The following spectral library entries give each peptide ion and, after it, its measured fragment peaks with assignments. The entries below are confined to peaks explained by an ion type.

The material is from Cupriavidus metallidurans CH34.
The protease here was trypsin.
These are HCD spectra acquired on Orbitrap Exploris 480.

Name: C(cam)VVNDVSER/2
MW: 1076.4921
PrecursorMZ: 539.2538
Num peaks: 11
169.0974 84 int. VS-H2O
175.1189 330 y1
187.1088 70 int. VS
232.1110 999 a2
260.1053 205 b2
490.2597 256 y4
605.2884 159 y5
702.3061 79 y6-NH3
719.3301 405 y6
818.4014 645 y7
917.4573 81 y8
Confidence: 0.99